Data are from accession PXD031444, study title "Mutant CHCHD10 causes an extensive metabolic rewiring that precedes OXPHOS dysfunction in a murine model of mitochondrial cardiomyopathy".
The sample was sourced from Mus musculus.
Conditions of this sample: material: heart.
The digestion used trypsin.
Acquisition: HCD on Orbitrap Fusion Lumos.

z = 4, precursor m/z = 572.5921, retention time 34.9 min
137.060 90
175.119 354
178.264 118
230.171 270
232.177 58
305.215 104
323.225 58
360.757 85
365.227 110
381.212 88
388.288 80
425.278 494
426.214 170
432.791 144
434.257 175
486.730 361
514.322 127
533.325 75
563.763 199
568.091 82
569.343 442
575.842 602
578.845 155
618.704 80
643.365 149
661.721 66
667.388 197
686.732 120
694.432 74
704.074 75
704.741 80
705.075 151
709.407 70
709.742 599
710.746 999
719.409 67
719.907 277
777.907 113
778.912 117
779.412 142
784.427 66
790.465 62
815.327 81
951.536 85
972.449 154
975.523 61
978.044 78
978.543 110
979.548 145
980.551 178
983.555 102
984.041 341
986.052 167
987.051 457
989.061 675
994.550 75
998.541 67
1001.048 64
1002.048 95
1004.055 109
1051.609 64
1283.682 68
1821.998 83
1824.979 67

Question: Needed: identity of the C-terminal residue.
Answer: Arginine, R.

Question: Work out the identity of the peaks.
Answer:
  175.119 y1
  305.215 intact tag
  360.757 y3^2
  425.278 y4^2
  434.257 b1
  533.325 b2
  568.091 prec-H2O^4
  569.343 b5^2
  575.842 y7^2
  618.704 y11^3
  667.388 b10^3
  719.907 b8^2
  784.427 b9^2
  790.465 int DEK[+304.2071]L
  1051.609 y6

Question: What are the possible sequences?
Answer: [+304.2071]-EVGK[+304.2071]DVSDEK[+304.2071]LR (0.99)

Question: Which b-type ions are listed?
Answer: b1, b2, b5, b8, b9 and b10.

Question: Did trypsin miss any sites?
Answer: Total missed: 2 (after K4 and K10).

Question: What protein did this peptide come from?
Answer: Citrate synthase, mitochondrial (Cs, Q9CZU6), residues 318 to 329.